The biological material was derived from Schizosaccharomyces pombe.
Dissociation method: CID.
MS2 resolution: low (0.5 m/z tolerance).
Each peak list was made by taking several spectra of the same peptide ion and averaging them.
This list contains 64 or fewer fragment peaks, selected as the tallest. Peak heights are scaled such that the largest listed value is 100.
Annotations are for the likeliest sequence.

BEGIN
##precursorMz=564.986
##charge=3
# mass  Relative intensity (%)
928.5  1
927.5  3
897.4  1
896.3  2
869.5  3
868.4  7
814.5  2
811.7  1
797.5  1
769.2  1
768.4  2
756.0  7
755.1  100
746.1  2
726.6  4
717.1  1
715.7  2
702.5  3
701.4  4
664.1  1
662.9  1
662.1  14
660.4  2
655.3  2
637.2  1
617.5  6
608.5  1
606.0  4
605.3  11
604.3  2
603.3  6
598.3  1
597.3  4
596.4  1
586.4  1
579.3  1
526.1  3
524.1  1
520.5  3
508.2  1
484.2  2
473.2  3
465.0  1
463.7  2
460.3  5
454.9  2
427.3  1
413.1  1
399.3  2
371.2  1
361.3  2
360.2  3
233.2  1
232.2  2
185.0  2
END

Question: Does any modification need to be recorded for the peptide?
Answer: Nope.

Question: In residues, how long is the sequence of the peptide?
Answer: Residues: 15.

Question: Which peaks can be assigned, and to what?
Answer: y(3) +VWR (460.3), y(5) +SL (660.4), y(6)^2 +H (399.3), y(7)^2 +E (463.7), y(8)^2 +I (520.5), y(10)^2 +LG (605.3), y(11)^2 +L (662.1), y(12)^2 +E (726.6), y(13)^2 +G (755.1), b(2) +AL (185.0), b(6) (597.3), b(9) +GIE (896.3), b(12)^2 +HSL (617.5), b(6)+i (598.3), b(9)+i (897.4)

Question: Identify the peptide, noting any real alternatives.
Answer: ALGELLGIEHSLVWR (very high)

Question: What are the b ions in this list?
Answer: b2, b6, b9 and b12.